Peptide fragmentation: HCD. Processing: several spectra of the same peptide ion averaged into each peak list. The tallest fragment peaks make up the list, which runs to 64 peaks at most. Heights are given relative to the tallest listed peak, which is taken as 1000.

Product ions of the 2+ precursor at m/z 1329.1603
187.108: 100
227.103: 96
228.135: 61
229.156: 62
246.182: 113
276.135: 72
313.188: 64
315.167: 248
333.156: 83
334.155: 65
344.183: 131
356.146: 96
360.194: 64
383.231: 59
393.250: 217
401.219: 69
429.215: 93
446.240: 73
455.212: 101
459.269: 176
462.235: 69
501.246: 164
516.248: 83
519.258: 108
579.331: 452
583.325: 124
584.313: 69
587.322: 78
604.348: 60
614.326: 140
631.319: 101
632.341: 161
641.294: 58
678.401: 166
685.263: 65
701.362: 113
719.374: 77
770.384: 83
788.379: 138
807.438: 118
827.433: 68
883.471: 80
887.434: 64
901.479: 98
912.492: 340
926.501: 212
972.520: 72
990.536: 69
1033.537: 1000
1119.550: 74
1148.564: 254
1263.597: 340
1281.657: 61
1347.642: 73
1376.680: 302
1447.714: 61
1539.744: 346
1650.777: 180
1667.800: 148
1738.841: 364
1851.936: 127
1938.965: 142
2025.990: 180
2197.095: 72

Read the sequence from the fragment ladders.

The precursor's neutral mass is 2656.306 Da, given m/z 1329.1603 and charge 2+.

The y ladder begins at 19.018 (water plus a proton) and is read from the C-terminus:
y2 246.182: +227.164 = possibly K + V
y3 393.250: +147.068 = F
y4 579.331: +186.081 = W
y5 678.401: +99.070 = V
y6 807.438: +129.037 = E
y8 1033.537: +226.099 = possibly E + P
y9 1148.564: +115.027 = D
y10 1263.597: +115.033 = D
y11 1376.680: +113.083 = L/I
y12 1539.744: +163.064 = Y
y13 1667.800: +128.056 = Q
y14 1738.841: +71.041 = A
y15 1851.936: +113.095 = L/I
y16 1938.965: +87.029 = S
y17 2025.990: +87.025 = S
Whole peptide (MH+) minus the last y ion: 631.32 = a gap, left open

b series read N-terminus first; origin at a proton (1.007):
b2 187.108: +186.101 = possibly S + V
b3 315.167: +128.059 = Q
b4 462.235: +147.068 = F
b5 519.258: +57.023 = G
b6 632.341: +113.083 = L/I
b7 719.374: +87.033 = S
b 990.536: +271.162 = a gap, left open
b 1281.657: +291.121 = possibly Q + Y

The steps fix [186.101]QFGLSSLAQYLDD[226.099]EVWF[227.164], where a mass stands for residues that they leave open. Each L may be isoleucine.

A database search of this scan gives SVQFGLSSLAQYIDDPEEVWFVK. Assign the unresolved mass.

- SV: calculated 186.100, observed 186.101
- PE: calculated 226.095, observed 226.099
- VK: calculated 227.163, observed 227.164
Peptide mass: 2656.306 Da (calculated).

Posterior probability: 99%
Ion assignments: [(246.182, "y2"), (393.250, "y3"), (579.331, "y4"), (678.401, "y5"), (807.438, "y6"), (1033.537, "y8"), (1148.564, "y9"), (1263.597, "y10"), (1376.680, "y11"), (1539.744, "y12"), (770.384, "y12^2+"), (1667.800, "y13"), (1738.841, "y14"), (1851.936, "y15"), (1938.965, "y16"), (2025.990, "y17"), (187.108, "b2"), (315.167, "b3"), (462.235, "b4"), (519.258, "b5"), (632.341, "b6"), (719.374, "b7"), (990.536, "b10"), (1281.657, "b12"), (229.156, "y2-NH3"), (1650.777, "y13-NH3"), (501.246, "b5-H2O"), (614.326, "b6-H2O"), (701.362, "b7-H2O"), (901.479, "b9-H2O"), (972.520, "b10-H2O"), (604.348, "a6"), (227.103, "int. PE"), (228.135, "int. VQ"), (276.135, "int. QF"), (313.188, "int. LAQ"), (333.156, "int. QFG"), (334.155, "int. WF"), (356.146, "int. PEE"), (446.240, "int. QFGL"), (455.212, "int. PEEV"), (641.294, "int. PEEVW")]